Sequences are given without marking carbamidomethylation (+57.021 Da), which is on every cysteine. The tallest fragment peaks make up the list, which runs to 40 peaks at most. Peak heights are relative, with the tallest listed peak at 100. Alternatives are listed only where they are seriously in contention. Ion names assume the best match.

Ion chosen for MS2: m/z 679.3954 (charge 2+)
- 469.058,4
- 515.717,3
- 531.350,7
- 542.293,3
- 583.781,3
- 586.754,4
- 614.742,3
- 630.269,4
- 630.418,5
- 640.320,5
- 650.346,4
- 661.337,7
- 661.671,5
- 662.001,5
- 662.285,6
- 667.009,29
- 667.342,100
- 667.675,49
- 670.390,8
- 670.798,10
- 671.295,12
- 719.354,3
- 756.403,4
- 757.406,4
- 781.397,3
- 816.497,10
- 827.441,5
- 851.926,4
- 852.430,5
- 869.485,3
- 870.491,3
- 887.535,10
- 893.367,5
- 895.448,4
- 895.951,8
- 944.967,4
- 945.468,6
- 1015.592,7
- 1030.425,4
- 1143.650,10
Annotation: y7 (816.50), y11 (1143.65), y8 (887.54), parent-H2O^2 (670.39), y9 (1015.59), y5 (531.35), y6 (630.42), b8 (827.44), b6 (542.29)
Leading candidate: ITGAQAWVGTLLK
Probability correct: 99%
Formula: C63H104N16O17 | Share of listed intensity explained: 17% | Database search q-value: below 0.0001 | Measured neutral mass: 1356.776 Da | Residues the ladder does not order: I1-T2, G3-A4, G9-K13

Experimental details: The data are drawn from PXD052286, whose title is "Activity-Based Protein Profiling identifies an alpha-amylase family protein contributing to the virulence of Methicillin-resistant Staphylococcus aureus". The sample is from Staphylococcus aureus. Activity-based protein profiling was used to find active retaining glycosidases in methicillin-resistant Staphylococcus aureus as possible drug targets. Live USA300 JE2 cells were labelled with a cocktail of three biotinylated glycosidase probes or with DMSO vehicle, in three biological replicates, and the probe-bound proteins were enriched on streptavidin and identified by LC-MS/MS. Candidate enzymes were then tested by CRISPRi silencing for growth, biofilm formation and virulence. The protein sample was treated with trypsin for digestion. Recorded with CID fragmentation (instrument: LTQ Orbitrap).